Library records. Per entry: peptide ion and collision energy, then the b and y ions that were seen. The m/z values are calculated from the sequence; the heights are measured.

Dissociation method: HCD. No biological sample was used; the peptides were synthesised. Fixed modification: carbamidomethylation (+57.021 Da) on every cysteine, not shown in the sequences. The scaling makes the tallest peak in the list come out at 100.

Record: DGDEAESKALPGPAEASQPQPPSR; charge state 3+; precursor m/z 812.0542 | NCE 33
[173.056, 5] b2|[175.119, 4] y1|[228.632, 2] y4 2+|[288.083, 14] b3|
[341.188, 9] y6 2+|[359.204, 6] y3|[417.125, 6] b4|[456.257, 52] y4|
[488.162, 5] b5|[584.315, 3] y5|[617.205, 7] b6|[661.328, 1] y13 2+|
[669.812, 1] b14 2+|[681.368, 100] y6|[704.237, 4] b7|[709.855, 15] y14 2+|
[734.334, 1] b15 2+|[809.426, 12] y7|[832.332, 5] b8|[896.458, 30] y8|
[903.369, 20] b9|[909.479, 1] y18 2+|[967.496, 19] y9|[974.000, 2] y19 2+|
[1016.453, 31] b10|[1096.538, 10] y10|[1170.527, 7] b12|[1264.628, 3] y12|
[1321.650, 3] y13|[1418.702, 8] y14

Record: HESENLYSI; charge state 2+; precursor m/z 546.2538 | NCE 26
[110.071, 2] Imm-H|[132.102, 20] y1|[219.134, 76] y2|[267.109, 5] b2|
[299.117, 3] b5 2+|[354.141, 1] b3|[355.659, 9] b6 2+|[382.197, 6] y3|
[437.190, 6] b7 2+|[480.707, 17] b8 2+|[483.183, 3] b4|[597.226, 30] b5|
[710.310, 100] b6|[873.374, 67] b7|[960.406, 16] b8

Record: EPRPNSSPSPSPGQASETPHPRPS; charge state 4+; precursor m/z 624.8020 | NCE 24
[203.103, 1] y2|[297.161, 1] y5 2+|[345.688, 2] y6 2+|[384.685, 7] b7 2+|
[396.212, 3] y7 2+|[433.212, 5] b8 2+|[454.225, 61] y13 3+|[456.257, 7] y4|
[476.728, 16] b9 2+|[483.236, 2] y14 3+|[504.249, 2] y9 2+|[515.587, 90] y15 3+|
[525.254, 2] b10 2+|[539.767, 3] y10 2+|[544.597, 1] y16 3+|[568.770, 11] b11 2+|
[576.948, 61] y17 3+|[594.299, 1] b5|[603.797, 2] y11 2+|[605.959, 3] y18 3+|
[617.297, 1] b12 2+|[632.307, 10] y12 2+|[680.834, 100] y13 2+|[681.331, 69] b6|
[690.368, 6] y6|[705.335, 1] y21 3+|[709.837, 1] b14 2+|[724.350, 17] y14 2+|
[765.368, 1] b22 3+|[768.363, 36] b7|[772.876, 98] y15 2+|[791.416, 2] y7|
[816.392, 17] y16 2+|[864.919, 37] y17 2+|[865.416, 32] b8|[952.443, 32] b19 2+|
[952.448, 32] b9|[1007.490, 1] y9|[1078.528, 1] y10|[1136.533, 10] b11

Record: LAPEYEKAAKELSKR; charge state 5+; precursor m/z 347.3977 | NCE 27
[152.111, 1] y2 2+|[175.119, 71] y1|[185.128, 35] b2|[195.627, 6] y3 2+|
[252.169, 22] y4 2+|[277.840, 2] y7 3+|[282.181, 4] b3|[301.519, 24] y8 3+|
[303.214, 18] y2|[316.690, 7] y5 2+|[344.217, 17] y9 3+|[380.737, 36] y6 2+|
[390.246, 67] y3|[411.224, 6] b4|[416.256, 53] y7 2+|[441.586, 53] y11 3+|
[451.775, 92] y8 2+|[484.600, 36] y12 3+|[503.330, 49] y4|[515.822, 30] y9 2+|
[516.951, 100] y13 3+|[580.343, 24] y10 2+|[632.373, 48] y5|[661.875, 28] y11 2+|
[726.396, 15] y12 2+|[760.468, 9] y6|[831.505, 5] y7|[902.542, 6] y8

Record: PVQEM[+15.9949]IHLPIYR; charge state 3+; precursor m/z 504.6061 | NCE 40
[175.119, 35] y1|[197.128, 17] b2|[274.663, 4] y4 2+|[325.187, 7] b3|
[338.182, 7] y2|[399.735, 11] y6 2+|[426.208, 5] b7 2+|[451.266, 6] y3|
[454.230, 7] b4|[456.277, 2] y7 2+|[529.794, 3] y8 2+|[548.319, 100] y4|
[594.316, 4] y9 2+|[601.265, 7] b5|[658.345, 2] y10 2+|[661.403, 32] y5|
[714.349, 4] b6|[798.462, 25] y6|[911.546, 7] y7|[1058.582, 1] y8|
[1187.624, 1] y9